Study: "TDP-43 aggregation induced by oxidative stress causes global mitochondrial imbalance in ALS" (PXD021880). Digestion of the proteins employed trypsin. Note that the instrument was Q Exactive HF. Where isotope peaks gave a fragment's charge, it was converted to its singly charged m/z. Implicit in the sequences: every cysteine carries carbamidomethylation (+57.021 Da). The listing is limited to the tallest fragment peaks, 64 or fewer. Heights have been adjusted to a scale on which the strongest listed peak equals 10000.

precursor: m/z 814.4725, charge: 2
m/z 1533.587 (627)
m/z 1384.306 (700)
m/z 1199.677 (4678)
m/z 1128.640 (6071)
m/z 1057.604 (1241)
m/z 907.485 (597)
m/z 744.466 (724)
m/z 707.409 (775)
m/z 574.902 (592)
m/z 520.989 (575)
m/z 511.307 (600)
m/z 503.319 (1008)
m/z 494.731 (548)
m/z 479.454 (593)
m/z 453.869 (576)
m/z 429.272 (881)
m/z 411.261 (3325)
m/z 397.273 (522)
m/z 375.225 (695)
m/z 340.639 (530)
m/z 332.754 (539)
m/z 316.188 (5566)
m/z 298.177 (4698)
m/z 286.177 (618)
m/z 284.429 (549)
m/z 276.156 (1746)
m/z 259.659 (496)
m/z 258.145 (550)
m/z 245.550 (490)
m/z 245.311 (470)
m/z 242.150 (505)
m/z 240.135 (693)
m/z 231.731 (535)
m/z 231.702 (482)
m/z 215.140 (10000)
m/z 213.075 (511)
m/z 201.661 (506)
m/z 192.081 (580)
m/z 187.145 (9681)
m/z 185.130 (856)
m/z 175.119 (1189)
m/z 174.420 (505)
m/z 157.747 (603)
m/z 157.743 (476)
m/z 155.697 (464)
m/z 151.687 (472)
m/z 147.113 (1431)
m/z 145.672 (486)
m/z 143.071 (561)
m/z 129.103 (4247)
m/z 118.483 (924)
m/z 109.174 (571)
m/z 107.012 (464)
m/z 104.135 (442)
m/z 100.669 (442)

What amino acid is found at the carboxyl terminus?
It is lysine (K).

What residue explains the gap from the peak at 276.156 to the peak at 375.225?
A difference of 99.069 is observed; it matches valine (V), residue mass 99.068.

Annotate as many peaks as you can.
215.140: b2
187.145: a2
1128.640: y10
316.188: b3
298.177: b3-H2O
1199.677: y11
129.103: y1-H2O
411.261: b4-H2O
276.156: y2
147.113: y1
1057.604: y9
503.319: y4
429.272: b4
185.130: LA internal
707.409: y13++
744.466: y6
375.225: y3
286.177: TLA internal
258.145: y2-H2O
242.150: LQ internal

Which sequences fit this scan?
TLTLAANQALQKVEK, probability 0.99

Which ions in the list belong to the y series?
y1, y2, y3, y4, y6, y9, y10, y11 and y13.